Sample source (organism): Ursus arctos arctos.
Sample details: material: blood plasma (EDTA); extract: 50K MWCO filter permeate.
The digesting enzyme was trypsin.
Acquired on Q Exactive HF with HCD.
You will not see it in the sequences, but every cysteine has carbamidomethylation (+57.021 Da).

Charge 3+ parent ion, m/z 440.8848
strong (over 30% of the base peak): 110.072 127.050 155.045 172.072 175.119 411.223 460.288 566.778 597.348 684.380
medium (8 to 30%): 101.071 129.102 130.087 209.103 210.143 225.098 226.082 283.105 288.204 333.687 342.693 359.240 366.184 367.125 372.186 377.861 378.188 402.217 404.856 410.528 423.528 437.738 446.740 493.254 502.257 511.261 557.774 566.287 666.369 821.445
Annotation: immonium Q = 101.07, immonium H = 110.07, b(2)-NH3 = 155.05, b(2) = 172.07, y(1) = 175.12, internal-AH = 209.10, internal-HS = 225.10, b(3)-NH3 = 283.11, y(2) = 288.20, y(6)-H2O^2 = 333.69, y(6)^2 = 342.69, y(3) = 359.24, y(7)-H2O^2 = 402.22, y(7)^2 = 411.22, y(8)-H2O^2 = 437.74, y(8)^2 = 446.74, y(4) = 460.29, y(9)-H2O^2 = 502.26, y(9)^2 = 511.26, y(10)-H2O^2 = 566.29, y(10)-NH3^2 = 566.78, y(5) = 597.35, y(6)-H2O = 666.37, y(6) = 684.38, y(7) = 821.45
Top candidate: GNQEAHSHTALR
Assignment confidence: very strong
Other candidates: -
Mods: none
Formula: C53H85N21O19
Calculated mass: 1319.6331 Da
Error: -0.4 ppm
Intensity explained: 75%
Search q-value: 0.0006
From protein: Serpin family F member 2 (SERPINF2, A0A452RKW1)
Protein positions: 53-64
Precursor neutral mass: 1319.633 Da
Specificity: one end was not made by the enzyme
Order not fixed by the main ion series: G1-N2